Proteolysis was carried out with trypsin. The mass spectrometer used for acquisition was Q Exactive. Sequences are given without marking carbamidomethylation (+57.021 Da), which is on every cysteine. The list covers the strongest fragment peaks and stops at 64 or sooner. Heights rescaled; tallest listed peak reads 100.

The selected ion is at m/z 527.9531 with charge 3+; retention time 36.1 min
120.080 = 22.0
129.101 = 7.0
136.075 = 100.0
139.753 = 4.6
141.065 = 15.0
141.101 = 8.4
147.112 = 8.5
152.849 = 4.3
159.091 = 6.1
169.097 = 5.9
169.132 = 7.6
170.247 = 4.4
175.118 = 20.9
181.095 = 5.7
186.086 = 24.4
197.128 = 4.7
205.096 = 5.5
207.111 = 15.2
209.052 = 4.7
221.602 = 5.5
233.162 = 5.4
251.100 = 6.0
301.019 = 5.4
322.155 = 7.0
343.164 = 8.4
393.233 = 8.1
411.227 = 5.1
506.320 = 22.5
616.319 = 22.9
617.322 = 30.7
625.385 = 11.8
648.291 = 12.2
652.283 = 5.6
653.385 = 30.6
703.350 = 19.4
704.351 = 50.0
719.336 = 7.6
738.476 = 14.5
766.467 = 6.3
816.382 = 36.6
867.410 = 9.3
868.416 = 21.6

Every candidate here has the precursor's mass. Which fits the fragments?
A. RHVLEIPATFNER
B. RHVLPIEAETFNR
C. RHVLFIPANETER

The answer is RHVLFIPANETER, option C. Matching the b and y ions to the spectrum gives 3 for A, 3 for B and 8 for C.

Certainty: 0.99
Annotation: imm(F) = 120.080; y1 = 175.118; b3 = 393.233; b4 = 506.320; y5 = 648.291; b5 = 653.385; y6 = 719.336; a6 = 738.476; b6 = 766.467; y7 = 816.382